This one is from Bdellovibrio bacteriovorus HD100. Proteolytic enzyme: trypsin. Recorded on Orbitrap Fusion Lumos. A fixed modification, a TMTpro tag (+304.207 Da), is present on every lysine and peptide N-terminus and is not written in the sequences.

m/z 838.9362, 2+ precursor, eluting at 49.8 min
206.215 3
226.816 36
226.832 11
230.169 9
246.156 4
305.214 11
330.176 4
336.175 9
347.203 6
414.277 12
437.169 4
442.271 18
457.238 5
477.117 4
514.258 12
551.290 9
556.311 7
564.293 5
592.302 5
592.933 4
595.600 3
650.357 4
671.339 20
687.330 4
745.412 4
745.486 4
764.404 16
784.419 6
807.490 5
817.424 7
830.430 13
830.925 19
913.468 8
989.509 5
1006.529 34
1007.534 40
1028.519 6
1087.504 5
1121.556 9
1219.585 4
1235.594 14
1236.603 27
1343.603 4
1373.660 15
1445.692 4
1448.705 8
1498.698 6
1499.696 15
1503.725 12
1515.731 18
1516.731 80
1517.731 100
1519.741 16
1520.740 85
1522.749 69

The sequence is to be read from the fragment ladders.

The precursor sits at m/z 838.9362 with charge 2+, so the neutral mass is 1675.858 Da.

y ions: C-terminus first, starting mass water plus a proton (19.018):
y2 246.156: +227.138 = a mass that would fit A + R, or L/I + N, or Q + V
y3 347.203: +101.047 = T
y5 551.290: +204.087 = a mass that would fit F + G
y6 650.357: +99.067 = V
y7 764.404: +114.047 = N
y9 1006.529: +242.125 = a mass that would fit E + L/I
y10 1121.556: +115.027 = D
y11 1235.594: +114.038 = N
Delta (MH+ - last y): 441.27 = H with the terminal +304.21

b series, read from the N-terminus, starting from a proton (1.007):
b1 442.271: +441.264 = H with the terminal +304.21
b2 556.311: +114.040 = N
b3 671.339: +115.028 = D
b4 784.419: +113.080 = L/I
b5 913.468: +129.049 = E

Sequence with mass gaps: HNDLENV[204.087]T[227.138]. L is written for L/I.

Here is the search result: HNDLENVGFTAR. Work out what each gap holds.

The gap of 204.087 is GF, calculated 204.090.
The gap of 227.138 is AR, calculated 227.138.
Peptide mass: 1675.860 Da (calculated).

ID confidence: 0.99
Matched peaks:
| m/z | ion |
|---|---|
| 246.156 | y2 |
| 305.214 | whole tag |
| 330.176 | y3-NH3 |
| 347.203 | y3 |
| 414.277 | a1 |
| 442.271 | b1 |
| 514.258 | b6²⁺ |
| 551.290 | y5 |
| 556.311 | b2 |
| 592.302 | b8²⁺ |
| 650.357 | y6 |
| 671.339 | b3 |
| 764.404 | y7 |
| 784.419 | b4 |
| 830.430 | parent-NH3²⁺ |
| 830.925 | parent-NH3²⁺ M+1 |
| 913.468 | b5 |
| 989.509 | y9-NH3 |
| 1006.529 | y9 |
| 1007.534 | y9 M+1 |
| 1121.556 | y10 |
| 1235.594 | y11 |